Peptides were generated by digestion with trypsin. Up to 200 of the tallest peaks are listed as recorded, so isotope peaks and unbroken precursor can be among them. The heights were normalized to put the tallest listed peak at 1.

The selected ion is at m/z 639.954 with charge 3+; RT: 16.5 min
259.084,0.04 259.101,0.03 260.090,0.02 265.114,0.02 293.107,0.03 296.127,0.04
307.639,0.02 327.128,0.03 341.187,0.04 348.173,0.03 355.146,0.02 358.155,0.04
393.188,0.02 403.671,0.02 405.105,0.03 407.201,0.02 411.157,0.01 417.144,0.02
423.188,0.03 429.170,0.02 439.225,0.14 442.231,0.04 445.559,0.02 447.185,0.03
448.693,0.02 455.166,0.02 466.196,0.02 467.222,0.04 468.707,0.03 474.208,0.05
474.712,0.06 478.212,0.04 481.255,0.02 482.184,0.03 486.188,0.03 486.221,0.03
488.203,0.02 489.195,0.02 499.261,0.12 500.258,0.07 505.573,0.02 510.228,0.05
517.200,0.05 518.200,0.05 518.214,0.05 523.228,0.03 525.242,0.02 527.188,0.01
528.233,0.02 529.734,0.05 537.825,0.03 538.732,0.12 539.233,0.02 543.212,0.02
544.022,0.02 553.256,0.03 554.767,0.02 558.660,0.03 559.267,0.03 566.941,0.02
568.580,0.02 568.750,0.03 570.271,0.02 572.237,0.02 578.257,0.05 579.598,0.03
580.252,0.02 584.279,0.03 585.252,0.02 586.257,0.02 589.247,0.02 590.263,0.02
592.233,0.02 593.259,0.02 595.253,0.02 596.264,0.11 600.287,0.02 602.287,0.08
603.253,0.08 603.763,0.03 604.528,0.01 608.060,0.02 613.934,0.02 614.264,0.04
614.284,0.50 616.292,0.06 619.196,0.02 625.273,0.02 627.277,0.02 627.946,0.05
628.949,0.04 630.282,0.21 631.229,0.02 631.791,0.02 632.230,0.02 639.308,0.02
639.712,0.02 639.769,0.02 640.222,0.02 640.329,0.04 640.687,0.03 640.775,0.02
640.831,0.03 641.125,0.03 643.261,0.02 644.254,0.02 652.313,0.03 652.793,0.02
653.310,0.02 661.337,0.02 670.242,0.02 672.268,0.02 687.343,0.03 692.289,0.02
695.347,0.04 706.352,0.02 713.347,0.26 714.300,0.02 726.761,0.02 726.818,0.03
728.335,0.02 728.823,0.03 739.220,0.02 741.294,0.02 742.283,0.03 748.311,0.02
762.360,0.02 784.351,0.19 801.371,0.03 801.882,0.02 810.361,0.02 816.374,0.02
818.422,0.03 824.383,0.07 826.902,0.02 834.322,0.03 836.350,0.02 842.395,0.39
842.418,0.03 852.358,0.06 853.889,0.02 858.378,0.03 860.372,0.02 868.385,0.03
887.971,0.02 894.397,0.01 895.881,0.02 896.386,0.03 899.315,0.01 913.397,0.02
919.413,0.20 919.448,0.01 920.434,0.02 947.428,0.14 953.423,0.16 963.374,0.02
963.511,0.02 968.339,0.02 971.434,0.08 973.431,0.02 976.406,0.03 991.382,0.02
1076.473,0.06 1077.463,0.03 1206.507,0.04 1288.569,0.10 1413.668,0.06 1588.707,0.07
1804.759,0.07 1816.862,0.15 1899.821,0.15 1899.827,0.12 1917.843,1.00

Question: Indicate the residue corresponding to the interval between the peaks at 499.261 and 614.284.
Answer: The difference is 115.023, which corresponds to aspartate (D), residue mass 115.027.

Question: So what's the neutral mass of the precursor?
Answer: From (m/z − 1.00728) × 3 we get 1916.840 Da.

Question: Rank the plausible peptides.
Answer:
* LTDHYPGYEEVDGTHGK (prob. 99%)

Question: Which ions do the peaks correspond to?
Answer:
341.19 → y3+
442.23 → y4+
499.26 → y5+
614.28 → y6+
713.35 → y7+
842.40 → y8+
971.43 → y9+
486.22 → y9++
596.26 → y11++
1288.57 → y12+
1588.71 → y14+
852.36 → y15++
568.58 → y15+++
1804.76 → y16+
467.22 → b4+
630.28 → b5+
784.35 → b7+
947.43 → b8+
474.21 → b8++
1076.47 → b9+
538.73 → b9++
603.25 → b10++
652.79 → b11++
481.26 → y5-H2O+
695.35 → y7-H2O+
348.17 → y7-H2O++
824.38 → y8-H2O+
953.42 → y9-H2O+
529.73 → b9-H2O++
439.23 → a4+
602.29 → a5+
1917.84 → prec+
358.16 → internal EEV
411.16 → internal DGTH
447.19 → internal PGYE
517.20 → internal TDHY
539.23 → b9++ M+1